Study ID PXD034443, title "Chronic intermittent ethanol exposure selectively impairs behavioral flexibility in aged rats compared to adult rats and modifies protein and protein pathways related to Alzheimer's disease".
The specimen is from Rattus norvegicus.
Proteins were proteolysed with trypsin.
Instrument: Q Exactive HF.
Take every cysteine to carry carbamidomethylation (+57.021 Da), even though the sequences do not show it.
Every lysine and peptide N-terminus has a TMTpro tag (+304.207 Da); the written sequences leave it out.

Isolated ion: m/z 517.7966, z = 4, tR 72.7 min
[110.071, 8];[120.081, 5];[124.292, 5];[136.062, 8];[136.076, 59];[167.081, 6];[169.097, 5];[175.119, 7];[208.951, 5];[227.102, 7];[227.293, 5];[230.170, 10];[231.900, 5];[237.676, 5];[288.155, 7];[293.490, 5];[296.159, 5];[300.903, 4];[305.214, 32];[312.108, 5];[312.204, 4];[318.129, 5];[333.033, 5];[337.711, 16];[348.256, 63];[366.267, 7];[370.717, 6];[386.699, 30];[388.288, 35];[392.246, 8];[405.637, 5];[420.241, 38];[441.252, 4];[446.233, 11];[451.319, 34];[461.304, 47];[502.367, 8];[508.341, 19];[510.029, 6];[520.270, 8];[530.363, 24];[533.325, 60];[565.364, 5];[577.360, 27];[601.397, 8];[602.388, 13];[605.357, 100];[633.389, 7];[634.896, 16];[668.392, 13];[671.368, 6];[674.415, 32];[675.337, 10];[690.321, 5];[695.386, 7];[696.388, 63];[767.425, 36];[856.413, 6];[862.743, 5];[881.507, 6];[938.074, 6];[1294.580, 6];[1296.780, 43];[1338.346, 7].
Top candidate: DLYAPKPS(+79.97)GK
Posterior probability: 0.99
Also possible: nothing close
Molecular formula: C73[13C]21H154N15[15N]6O27P
Precursor mass error: -0.7 ppm
Explained intensity: 54%
Backbone bonds with an ion: 8 of 9
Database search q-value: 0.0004
Observed mass: 2067.157 Da
Residues the ladder does not order: P5-K6
Fragment assignments: 136.08 = immonium Y, 169.10 = internal-AP, 305.21 = tag ion, 337.71 = y4-H3PO4++, 386.70 = y4++, 392.25 = a1, 420.24 = b1, 451.32 = y1, 502.37 = internal-PK-CO, 508.34 = y2, 530.36 = internal-PK, 533.33 = b2, 577.36 = y3-H3PO4, 601.40 = internal-APK, 602.39 = y6-H3PO4++, 668.39 = a3, 674.42 = y4-H3PO4, 675.34 = y3, 696.39 = b3, 767.43 = b4, 1296.78 = b6